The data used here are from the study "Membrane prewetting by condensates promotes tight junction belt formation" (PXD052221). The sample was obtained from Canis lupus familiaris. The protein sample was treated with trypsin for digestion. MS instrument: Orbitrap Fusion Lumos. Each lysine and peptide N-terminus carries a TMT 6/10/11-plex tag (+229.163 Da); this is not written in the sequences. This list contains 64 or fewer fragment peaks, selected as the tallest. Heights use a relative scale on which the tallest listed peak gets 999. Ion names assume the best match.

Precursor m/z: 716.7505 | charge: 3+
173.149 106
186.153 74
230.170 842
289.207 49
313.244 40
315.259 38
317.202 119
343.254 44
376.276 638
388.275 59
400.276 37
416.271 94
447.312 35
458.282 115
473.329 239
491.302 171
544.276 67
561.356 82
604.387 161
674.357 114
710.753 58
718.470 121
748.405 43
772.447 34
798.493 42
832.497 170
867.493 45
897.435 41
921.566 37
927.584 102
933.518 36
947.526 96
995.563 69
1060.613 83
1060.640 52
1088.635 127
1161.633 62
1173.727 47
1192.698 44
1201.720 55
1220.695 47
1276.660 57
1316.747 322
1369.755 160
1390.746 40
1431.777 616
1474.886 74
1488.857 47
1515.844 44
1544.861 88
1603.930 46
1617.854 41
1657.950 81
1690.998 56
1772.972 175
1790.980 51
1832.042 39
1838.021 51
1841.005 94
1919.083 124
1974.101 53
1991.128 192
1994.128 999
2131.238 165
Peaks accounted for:
* 230.170 = cleaved tag
* 289.207 = a1
* 317.202 = b1
* 376.276 = y1
* 388.275 = a2
* 416.271 = b2
* 491.302 = y2
* 604.387 = y3
* 674.357 = b4
* 710.753 = prec-H2O+++
* 832.497 = y5
* 947.526 = y6
* 1060.613 = y7
* 1060.640 = a6
* 1088.635 = b6
* 1173.727 = a7
* 1201.720 = b7
* 1316.747 = b8
* 1431.777 = b9
* 1474.886 = y9
* 1544.861 = b10
* 1603.930 = y10
* 1657.950 = b11
* 1772.972 = b12
* 1832.042 = y12
Leading candidate: SVEEGKIDDIIDK
Assignment confidence: 99%
Could also be: none
PTMs: only the fixed ones
Molecular formula: C86[13C]12H165N18[15N]3O31
Calculated monoisotopic mass: 2147.2294 Da
Bonds covered: 11 of 12
Protein match: Synapse-associated protein 1 (SYAP1, A0A8C0SKE8)
Stretches of unproven order: G5-K6